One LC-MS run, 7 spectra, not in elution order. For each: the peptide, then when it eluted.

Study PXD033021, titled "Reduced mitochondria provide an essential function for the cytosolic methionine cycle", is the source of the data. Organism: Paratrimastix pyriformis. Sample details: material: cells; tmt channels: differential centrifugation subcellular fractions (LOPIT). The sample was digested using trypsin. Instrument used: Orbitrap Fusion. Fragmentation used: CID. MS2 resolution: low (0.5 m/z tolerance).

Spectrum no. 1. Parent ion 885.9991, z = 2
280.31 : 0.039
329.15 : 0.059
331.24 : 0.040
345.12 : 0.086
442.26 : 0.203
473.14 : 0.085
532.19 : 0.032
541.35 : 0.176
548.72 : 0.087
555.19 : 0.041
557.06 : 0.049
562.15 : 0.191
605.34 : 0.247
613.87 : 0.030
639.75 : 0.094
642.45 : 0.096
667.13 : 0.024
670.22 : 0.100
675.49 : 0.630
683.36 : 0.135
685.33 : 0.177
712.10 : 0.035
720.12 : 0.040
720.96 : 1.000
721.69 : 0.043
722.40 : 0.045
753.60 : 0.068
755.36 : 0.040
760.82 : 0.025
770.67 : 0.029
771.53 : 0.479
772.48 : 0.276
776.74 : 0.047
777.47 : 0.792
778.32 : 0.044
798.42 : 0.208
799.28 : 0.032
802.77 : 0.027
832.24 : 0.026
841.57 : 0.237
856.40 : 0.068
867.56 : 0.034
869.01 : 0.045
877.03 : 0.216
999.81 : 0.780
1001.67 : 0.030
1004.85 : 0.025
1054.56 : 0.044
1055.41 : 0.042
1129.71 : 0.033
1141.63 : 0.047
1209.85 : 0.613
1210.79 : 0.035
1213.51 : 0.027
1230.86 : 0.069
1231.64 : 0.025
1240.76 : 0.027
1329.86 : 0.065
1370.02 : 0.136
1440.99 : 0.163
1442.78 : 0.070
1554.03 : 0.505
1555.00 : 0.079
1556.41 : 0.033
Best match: (tmt)-VIVTEIDPIC(cam)ALQA, 0.99
Peaks accounted for: b1 (329.15) | y3 (331.24) | b2 (442.26) | b3 (541.35) | y5 (562.15) | b4 (642.45) | y6 (675.49) | b5-H2O (753.60) | y7-NH3 (755.36) | b5 (771.53) | prec-H2O++ (877.03) | b7 (999.81) | y10 (1129.71) | b9 (1209.85) | b9 iso1 (1210.79) | y11 (1230.86) | y12 (1329.86) | b10 (1370.02) | b11 (1440.99) | y13 (1442.78) | b12 (1554.03) | b12 iso1 (1555.00)
Elution time: 166.7 minutes

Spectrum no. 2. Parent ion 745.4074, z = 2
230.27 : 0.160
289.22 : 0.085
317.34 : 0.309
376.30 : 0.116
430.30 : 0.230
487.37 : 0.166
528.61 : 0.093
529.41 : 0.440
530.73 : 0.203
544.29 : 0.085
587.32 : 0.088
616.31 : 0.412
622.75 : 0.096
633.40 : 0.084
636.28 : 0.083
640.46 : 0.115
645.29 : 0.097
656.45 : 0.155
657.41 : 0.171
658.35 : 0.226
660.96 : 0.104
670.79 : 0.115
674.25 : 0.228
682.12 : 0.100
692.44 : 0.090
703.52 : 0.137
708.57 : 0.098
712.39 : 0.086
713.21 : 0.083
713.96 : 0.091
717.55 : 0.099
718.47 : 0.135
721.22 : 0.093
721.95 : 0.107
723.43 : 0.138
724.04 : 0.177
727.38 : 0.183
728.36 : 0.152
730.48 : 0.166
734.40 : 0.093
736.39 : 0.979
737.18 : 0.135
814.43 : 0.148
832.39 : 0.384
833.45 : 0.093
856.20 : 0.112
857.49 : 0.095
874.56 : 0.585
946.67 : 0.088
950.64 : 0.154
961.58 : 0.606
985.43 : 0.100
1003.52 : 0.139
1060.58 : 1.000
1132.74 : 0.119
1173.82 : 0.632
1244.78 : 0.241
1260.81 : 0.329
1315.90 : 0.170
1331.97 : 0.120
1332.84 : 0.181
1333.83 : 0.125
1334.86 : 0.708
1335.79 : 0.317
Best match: (tmt)-SLGESEEVLAAR, 0.99
Peaks accounted for: a1 (289.22) | y3 or b1 (317.34) | y4 or b2 (430.30) | b3 (487.37) | y5 (529.41) | b4 (616.31) | y6-H2O (640.46) | y6 (658.35) | b5 (703.52) | prec-H2O++ (736.39) | b6-H2O (814.43) | b6 (832.39) | b6 iso1 (833.45) | y8-NH3 (857.49) | y8 (874.56) | b7 (961.58) | y9 (1003.52) | y10 (1060.58) | y11 or b9 (1173.82) | b10 (1244.78) | b11 (1315.90)
Elution time: 82.5 minutes

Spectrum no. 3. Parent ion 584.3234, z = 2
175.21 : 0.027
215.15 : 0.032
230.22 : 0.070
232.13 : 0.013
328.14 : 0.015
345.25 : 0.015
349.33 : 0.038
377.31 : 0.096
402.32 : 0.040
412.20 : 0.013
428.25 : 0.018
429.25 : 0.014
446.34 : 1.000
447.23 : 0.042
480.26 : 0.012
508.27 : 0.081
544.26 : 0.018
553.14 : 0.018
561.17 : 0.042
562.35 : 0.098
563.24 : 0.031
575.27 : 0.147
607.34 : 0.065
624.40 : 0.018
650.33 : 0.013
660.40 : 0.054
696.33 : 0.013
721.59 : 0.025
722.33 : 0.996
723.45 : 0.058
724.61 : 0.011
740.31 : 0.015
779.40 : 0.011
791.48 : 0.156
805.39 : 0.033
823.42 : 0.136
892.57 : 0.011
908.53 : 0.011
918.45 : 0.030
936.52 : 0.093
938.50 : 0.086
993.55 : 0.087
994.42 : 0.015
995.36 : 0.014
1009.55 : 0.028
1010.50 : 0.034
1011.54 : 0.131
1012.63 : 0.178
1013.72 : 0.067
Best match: (tmt)-FMVDTIGR, 0.99
Peaks accounted for: y1 (175.21) | y2-NH3 (215.15) | y2 (232.13) | y3 (345.25) | a1 (349.33) | b1 (377.31) | y4 (446.34) | y4 iso1 (447.23) | b2 (508.27) | y5 (561.17) | prec-H2O++ (575.27) | b3 (607.34) | y6 (660.40) | b4 (722.33) | b4 iso1 (723.45) | y7 (791.48) | b5-H2O (805.39) | b5 (823.42) | b6-H2O (918.45) | b6 (936.52) | b7 (993.55) | b7 iso1 (994.42)
Elution time: 96.8 minutes

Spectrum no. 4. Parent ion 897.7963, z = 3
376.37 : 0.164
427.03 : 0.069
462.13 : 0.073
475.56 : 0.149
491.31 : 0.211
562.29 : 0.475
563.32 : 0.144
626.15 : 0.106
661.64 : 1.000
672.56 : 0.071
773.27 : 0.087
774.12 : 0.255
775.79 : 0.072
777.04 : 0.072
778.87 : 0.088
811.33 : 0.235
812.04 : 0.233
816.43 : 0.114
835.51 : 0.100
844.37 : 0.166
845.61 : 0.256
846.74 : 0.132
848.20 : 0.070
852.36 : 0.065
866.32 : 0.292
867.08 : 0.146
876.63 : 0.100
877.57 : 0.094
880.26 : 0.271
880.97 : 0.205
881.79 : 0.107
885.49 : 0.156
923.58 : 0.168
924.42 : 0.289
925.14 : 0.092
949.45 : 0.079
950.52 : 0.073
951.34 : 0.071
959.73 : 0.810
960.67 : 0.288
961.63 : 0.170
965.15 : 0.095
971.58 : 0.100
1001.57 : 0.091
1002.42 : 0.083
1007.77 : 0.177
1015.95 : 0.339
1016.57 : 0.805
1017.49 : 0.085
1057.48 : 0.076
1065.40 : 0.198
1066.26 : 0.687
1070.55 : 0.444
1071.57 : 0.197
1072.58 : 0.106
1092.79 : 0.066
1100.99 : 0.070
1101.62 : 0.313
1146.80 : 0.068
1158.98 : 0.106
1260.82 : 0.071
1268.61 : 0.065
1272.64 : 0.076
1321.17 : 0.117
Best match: (tmt)-HGQNWAFPTYNWDAIVADK(tmt), 0.99
Peaks accounted for: y1 (376.37) | b5++ (427.03) | y2 (491.31) | y3 (562.29) | y3 iso1 (563.32) | y4 (661.64) | y12++ (811.33) | b5-NH3 (835.51) | y6 (845.61) | y6 iso1 (846.74) | b5 (852.36) | b6 (923.58) | b13++ (924.42) | b14++ (959.73) | b15++ (1015.95) | b7 or y16++ (1070.55) | b17++ (1100.99) | y8 (1146.80) | b18++ (1158.98) | y9 (1260.82) | b9 (1268.61)
Elution time: 130.8 minutes

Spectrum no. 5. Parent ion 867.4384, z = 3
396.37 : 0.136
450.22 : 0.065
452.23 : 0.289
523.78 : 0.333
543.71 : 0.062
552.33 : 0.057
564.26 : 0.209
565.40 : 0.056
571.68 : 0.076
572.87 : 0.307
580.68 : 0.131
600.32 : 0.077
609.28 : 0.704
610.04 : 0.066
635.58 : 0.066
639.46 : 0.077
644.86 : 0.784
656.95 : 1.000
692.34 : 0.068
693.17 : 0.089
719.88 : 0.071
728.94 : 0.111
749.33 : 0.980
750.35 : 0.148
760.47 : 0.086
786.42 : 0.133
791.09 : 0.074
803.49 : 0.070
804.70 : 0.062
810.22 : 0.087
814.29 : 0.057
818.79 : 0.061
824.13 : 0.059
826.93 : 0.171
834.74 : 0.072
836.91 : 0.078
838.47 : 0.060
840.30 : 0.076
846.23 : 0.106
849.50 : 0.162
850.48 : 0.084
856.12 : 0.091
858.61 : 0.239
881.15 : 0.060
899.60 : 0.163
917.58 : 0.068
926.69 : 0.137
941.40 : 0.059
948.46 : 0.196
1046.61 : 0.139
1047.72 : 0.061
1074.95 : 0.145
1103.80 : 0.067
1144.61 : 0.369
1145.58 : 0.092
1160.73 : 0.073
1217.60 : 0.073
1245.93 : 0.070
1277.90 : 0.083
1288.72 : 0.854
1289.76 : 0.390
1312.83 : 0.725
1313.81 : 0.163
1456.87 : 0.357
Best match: (tmt)-NVDDLLM(ox)GGGAPAPVAQPEAPAHAG, 0.99
Peaks accounted for: y5 (452.23) | y12++ (572.87) | b11++ (644.86) | y14++ (656.95) | y15++ (692.34) | b13-H2O++ (719.88) | b13++ (728.94) | y8 (749.33) | y8 iso1 (750.35) | b5 (786.42) | b15++ (826.93) | b6 (899.60) | b17-H2O++ (917.58) | b17++ (926.69) | y10 (948.46) | b7 (1046.61) | b7 iso1 (1047.72) | b20++ (1074.95) | y12 (1144.61) | y12 iso1 (1145.58) | b9 (1160.73) | b10 (1217.60) | b11 (1288.72) | b11 iso1 (1289.76) | y14 (1312.83) | y14 iso1 (1313.81) | b13 (1456.87)
Elution time: 111.9 minutes

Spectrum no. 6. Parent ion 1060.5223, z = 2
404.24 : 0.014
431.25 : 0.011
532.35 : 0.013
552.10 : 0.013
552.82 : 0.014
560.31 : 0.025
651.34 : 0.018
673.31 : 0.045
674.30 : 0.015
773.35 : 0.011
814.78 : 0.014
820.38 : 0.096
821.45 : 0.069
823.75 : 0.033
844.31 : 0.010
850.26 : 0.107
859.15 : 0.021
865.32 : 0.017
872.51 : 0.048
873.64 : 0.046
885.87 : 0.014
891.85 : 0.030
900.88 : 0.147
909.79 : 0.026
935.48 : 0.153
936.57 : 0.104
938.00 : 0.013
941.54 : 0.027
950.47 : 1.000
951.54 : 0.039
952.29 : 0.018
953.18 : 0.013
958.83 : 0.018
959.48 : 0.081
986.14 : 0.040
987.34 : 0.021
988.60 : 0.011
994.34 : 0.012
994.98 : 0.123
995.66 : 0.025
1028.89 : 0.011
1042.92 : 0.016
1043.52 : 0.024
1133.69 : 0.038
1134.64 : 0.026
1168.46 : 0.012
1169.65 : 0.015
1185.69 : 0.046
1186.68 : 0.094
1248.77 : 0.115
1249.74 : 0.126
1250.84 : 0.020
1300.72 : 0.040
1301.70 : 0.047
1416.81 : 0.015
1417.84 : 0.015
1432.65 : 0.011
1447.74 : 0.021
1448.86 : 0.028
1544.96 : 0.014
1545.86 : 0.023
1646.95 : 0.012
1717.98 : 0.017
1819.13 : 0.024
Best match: (tmt)-SNEIFDPTDPAQTATVAN, 0.99
Peaks accounted for: b3 (560.31) | b4 (673.31) | b4 iso1 (674.30) | b5 (820.38) | y9 (872.51) | b6 (935.48) | b6 iso1 (936.57) | b8 (1133.69) | b8 iso1 (1134.64) | y12 (1185.69) | b9 (1248.77) | y13 (1300.72) | b11 (1416.81) | b11 iso1 (1417.84) | y14 (1447.74)
Elution time: 121.3 minutes

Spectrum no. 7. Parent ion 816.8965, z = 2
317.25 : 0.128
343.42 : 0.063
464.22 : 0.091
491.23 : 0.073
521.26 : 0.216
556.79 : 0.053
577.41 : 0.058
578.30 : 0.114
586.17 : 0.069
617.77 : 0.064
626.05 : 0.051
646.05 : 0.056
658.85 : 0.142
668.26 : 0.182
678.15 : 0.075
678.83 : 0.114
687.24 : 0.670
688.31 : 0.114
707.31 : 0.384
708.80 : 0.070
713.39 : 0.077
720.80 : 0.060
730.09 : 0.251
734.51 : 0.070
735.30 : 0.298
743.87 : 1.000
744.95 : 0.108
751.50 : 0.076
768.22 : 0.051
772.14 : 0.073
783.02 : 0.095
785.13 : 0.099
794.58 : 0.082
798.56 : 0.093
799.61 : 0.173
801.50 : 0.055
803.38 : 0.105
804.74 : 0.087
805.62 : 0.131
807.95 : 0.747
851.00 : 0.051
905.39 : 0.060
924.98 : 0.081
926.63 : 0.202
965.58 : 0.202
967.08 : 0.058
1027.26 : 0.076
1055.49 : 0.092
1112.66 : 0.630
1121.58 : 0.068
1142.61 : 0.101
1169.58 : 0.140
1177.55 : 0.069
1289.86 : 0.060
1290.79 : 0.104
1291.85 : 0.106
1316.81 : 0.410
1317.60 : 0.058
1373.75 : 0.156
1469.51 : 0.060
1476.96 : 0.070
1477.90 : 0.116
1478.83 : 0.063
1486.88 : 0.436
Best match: (tmt)-NFSESGNFGFGIQ, 0.99
Peaks accounted for: y3 (317.25) | y4 (464.22) | b2 (491.23) | y5 (521.26) | b3 (578.30) | y6 (668.26) | b4 (707.31) | b5 (794.58) | prec-H2O++ (807.95) | y9 (926.63) | b7 (965.58) | y10 (1055.49) | b8 (1112.66) | y11 (1142.61) | b9 (1169.58) | y12 (1289.86) | b10 (1316.81) | b11 (1373.75) | b12 (1486.88)
Elution time: 134.4 minutes